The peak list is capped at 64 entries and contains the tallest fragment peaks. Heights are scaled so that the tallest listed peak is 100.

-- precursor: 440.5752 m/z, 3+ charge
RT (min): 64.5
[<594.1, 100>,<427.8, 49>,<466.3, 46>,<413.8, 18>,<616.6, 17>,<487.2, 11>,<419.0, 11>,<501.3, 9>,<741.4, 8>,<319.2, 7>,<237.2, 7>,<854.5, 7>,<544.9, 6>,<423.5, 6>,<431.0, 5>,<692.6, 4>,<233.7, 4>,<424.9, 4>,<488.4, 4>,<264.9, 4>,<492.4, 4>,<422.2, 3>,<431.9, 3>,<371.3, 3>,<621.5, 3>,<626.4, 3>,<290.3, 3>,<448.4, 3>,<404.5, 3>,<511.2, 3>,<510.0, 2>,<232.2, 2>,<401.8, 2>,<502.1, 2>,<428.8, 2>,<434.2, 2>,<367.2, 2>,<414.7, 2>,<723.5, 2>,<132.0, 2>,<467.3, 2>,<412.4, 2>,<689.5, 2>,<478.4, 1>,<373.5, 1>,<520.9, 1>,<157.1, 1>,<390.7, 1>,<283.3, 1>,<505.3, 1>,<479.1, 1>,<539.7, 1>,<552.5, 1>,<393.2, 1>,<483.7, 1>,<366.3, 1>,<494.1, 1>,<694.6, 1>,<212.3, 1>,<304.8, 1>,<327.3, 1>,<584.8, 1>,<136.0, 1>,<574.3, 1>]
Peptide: LRQLDDIFSGR
Estimated confidence: very strong
Not ruled out: none in contention
Elemental formula: C57H94N18O18
Precursor mass error: +3.3 ppm
Matched intensity: 40%
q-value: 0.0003
Order not shown by the fragments: L1-L4, G10-R11
Assignments: [(232.2, "y2"), (319.2, "y3"), (466.3, "y4"), (233.7, "y4^2+"), (290.3, "y5^2+"), (511.2, "b4"), (626.4, "b5"), (741.4, "b6"), (371.3, "b6^2+"), (854.5, "b7"), (427.8, "b7^2+"), (501.3, "b8^2+"), (544.9, "b9^2+"), (448.4, "y4-H2O"), (419.0, "b7-H2O^2+"), (467.3, "y4 iso1")]

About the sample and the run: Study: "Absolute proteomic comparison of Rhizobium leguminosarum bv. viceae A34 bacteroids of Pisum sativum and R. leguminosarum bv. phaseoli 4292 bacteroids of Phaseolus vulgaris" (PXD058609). The sample: material: root nodule bacteroids. Cleaved with trypsin. Acquisition: CID on LTQ Orbitrap. MS2 resolution: low (0.5 m/z tolerance).